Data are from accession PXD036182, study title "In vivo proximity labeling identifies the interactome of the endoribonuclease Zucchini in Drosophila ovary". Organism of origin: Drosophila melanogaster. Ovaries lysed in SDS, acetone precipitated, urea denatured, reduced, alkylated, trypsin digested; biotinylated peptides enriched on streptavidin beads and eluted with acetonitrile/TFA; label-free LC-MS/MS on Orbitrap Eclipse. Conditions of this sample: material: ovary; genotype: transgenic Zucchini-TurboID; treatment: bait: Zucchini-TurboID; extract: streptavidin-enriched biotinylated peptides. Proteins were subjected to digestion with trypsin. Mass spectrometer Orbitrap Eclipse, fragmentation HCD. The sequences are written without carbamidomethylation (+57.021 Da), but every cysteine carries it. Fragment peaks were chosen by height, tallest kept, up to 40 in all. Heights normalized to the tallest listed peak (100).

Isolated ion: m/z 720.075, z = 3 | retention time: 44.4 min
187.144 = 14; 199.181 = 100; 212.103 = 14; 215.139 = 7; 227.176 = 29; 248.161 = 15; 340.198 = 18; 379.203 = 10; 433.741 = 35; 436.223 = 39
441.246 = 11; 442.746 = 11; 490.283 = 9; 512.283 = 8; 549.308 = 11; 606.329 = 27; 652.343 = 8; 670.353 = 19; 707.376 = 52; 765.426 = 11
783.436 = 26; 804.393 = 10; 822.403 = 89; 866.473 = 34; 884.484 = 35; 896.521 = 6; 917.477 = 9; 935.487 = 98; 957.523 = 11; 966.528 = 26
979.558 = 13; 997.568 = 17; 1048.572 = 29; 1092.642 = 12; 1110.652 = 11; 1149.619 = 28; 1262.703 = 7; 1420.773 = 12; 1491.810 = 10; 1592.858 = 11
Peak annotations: 248.161 (y2 +TK), 379.203 (y3 +M), 436.223 (y4 +G), 549.308 (y5 +I), 606.329 (y6 +G), 707.376 (y7 +T), 822.403 (y8 +D), 935.487 (y9 +I), 1048.572 (y10 +I), 1149.619 (y11 +T), 1262.703 (y12 +L), 1420.773 (y14 +GT), 1491.810 (y15 +A), 1592.858 (y16 +T), 966.528 (y19++ +PNK), 227.176 (b2 +LI), 896.521 (b9), 1110.652 (b11 +LT), 804.393 (y8-H2O), 917.477 (y9-H2O), 957.523 (y19-H2O++), 1092.642 (b11-H2O), 199.181 (a2), 187.144 (int(TL-CO)), 212.103 (int(PN)), 215.139 (int(TL)), 340.198 (int(PNK)), 441.246 (int(PNKT)), 512.283 (int(PNKTA))
Best match: LIPNKTAGTLTIIDTGIGMTK (high, 99%)
Mods: none
Elemental formula: C95H168N24O30S
Cleavages seen: 15 of 20
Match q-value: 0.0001
Source protein: Heat shock protein 83 (Hsp83, P02828)
Residues: 68-88
Order not fixed by the main ion series: P3-K5, G8-T9, T20-K21